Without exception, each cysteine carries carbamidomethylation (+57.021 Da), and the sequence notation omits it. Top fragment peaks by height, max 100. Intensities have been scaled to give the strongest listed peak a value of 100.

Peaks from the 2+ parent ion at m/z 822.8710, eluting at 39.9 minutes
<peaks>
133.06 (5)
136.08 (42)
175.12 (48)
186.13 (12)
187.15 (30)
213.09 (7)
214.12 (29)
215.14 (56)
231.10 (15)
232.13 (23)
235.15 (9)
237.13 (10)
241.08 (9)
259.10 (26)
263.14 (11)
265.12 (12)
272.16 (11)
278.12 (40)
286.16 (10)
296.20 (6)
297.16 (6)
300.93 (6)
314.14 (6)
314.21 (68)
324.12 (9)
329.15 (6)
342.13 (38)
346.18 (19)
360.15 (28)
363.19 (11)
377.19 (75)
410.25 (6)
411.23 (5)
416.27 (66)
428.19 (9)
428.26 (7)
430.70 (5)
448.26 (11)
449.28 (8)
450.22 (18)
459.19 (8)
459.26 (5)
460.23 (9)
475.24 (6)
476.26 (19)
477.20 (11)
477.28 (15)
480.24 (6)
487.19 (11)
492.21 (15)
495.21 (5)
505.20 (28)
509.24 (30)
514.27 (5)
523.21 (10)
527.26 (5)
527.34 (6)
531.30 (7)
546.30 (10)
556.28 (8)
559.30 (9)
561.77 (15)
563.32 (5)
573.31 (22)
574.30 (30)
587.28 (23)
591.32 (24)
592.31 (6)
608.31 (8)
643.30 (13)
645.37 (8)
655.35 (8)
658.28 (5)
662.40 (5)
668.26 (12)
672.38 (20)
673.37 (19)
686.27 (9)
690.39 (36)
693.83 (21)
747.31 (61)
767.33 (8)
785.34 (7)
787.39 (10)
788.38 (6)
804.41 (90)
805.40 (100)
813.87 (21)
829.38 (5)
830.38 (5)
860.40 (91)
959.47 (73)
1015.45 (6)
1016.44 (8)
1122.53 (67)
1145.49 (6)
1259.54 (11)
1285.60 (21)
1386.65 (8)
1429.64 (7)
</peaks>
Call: EETYYVICHSGMR (prob. 0.99)
Modifications: only the fixed ones | Formula: C70H105N19O23S2 | Calculated monoisotopic mass: 1643.7072 Da | Precursor mass error: +12.3 ppm | Cleavages seen: 10 of 12 | Precursor neutral mass: 1643.727 Da | Stretches of unproven order: G11-M12
Interpreted peaks:
- y1, 175.12
- y3, 363.19
- y4, 450.22
- y5, 587.28
- y6, 747.31
- y7, 860.40
- y7^2+, 430.70
- y8, 959.47
- y8^2+, 480.24
- y9, 1122.53
- y9^2+, 561.77
- y10, 1285.60
- y10^2+, 643.30
- y11, 1386.65
- y11^2+, 693.83
- b2, 259.10
- b3, 360.15
- b4, 523.21
- b5, 686.27
- b6, 785.34
- b2-H2O, 241.08
- b3-H2O, 342.13
- b4-H2O, 505.20
- b5-H2O, 668.26
- b6-H2O, 767.33
- a2, 231.10
- a4, 495.21
- a5, 658.28
- precursor-H2O^2+, 813.87
- internal TYY, 428.19
- internal TYYV, 527.26
- immonium Y, 136.08

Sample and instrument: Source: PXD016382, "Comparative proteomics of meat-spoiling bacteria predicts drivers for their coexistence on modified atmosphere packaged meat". The sample: material: bacterial cells; medium: meat simulation medium; time: exponential growth phase. Digestion protease: trypsin. Fragmentation: HCD; instrument: Q Exactive HF-X.